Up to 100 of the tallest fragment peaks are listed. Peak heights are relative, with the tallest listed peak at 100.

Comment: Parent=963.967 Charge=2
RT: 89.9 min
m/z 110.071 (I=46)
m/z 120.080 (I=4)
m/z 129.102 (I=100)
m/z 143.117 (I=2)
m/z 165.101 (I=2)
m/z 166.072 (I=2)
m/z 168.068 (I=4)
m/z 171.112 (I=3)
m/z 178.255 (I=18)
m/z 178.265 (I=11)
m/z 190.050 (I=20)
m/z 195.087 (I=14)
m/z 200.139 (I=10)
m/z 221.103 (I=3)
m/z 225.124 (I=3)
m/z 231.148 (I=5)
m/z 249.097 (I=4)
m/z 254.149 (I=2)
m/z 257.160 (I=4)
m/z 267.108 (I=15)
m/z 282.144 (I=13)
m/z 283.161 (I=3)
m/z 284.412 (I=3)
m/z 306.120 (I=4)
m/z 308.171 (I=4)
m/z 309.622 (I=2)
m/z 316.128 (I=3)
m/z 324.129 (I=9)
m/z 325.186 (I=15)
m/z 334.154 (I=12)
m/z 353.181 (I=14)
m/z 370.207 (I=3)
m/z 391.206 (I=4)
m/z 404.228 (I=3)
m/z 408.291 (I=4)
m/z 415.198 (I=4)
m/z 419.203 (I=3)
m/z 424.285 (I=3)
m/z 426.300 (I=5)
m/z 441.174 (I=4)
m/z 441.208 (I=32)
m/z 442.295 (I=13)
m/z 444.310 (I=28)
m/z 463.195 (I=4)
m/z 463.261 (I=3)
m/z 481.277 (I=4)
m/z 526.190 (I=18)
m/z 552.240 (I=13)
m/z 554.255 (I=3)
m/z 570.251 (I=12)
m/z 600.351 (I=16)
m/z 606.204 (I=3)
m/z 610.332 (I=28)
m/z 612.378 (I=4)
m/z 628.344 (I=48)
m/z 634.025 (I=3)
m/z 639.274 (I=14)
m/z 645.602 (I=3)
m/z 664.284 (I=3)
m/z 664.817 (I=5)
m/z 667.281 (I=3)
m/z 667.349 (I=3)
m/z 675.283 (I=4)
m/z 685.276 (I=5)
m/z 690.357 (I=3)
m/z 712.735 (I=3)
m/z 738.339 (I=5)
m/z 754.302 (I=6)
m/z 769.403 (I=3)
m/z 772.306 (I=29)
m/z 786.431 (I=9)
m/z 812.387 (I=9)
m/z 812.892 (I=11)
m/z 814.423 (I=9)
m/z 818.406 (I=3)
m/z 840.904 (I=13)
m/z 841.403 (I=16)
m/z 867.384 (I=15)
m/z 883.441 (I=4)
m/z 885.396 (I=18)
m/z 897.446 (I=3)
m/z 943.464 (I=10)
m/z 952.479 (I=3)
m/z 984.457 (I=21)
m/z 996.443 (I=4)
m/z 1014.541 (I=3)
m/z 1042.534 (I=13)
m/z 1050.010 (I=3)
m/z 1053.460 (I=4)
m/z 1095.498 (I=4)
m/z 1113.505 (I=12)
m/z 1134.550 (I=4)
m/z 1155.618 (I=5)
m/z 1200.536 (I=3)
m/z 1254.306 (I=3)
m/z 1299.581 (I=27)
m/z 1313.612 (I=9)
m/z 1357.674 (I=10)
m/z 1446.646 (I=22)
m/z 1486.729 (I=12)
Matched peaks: 110.071 (immonium H); 120.080 (immonium F); 143.117 (int. IG-CO); 171.112 (int. IG); 195.087 (int. HG); 200.139 (int. AK); 225.124 (b2); 249.097 (int. EH-H2O); 254.149 (a3); 257.160 (int. GAK); 267.108 (int. EH); 282.144 (b3); 306.120 (int. EHG-H2O); 308.171 (int. HGI); 316.128 (int. WE); 324.129 (int. EHG); 325.186 (a4); 334.154 (int. FW); 353.181 (b4); 404.228 (int. GAKF); 415.198 (int. WEV); 441.208 (y4); 463.195 (int. FWE); 463.261 (b5-H2O); 481.277 (b5); 552.240 (y5-H2O); 570.251 (y5); 600.351 (a6); 610.332 (b6-H2O); 628.344 (b6); 685.276 (y6); 754.302 (y7-H2O); 772.306 (y7); 786.431 (a7); 812.387 (b14++); 812.892 (b14++ isotope); 814.423 (b7); 840.904 (b15++); 841.403 (b15++ isotope); 867.384 (y8-H2O); 885.396 (y8); 897.446 (b16++); 943.464 (b8); 984.457 (y9); 1014.541 (a9); 1042.534 (b9); 1095.498 (y10-H2O); 1113.505 (y10); 1155.618 (b10); 1299.581 (y11); 1357.674 (b12); 1446.646 (y12); 1486.729 (b13)
Leading candidate: [Gln->pyro-Glu]-QIGAKFWEVISDEHGID
Reliability: 99%
PTMs: cyclisation to pyroglutamate on the N-terminus | Formula: C88H127N21O28 | Theoretical neutral mass: 1925.9159 Da | Intensity explained: 64%

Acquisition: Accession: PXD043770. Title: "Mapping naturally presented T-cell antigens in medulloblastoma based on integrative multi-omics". Organism(s): Homo sapiens. Sample conditions: material: brain tumor tissue; clinical group: medulloblastoma; extract: HLA class II immunoprecipitation (Tü39 and L243). No protease was used to prepare these peptides. Spectra were recorded on Orbitrap Fusion Lumos using HCD fragmentation.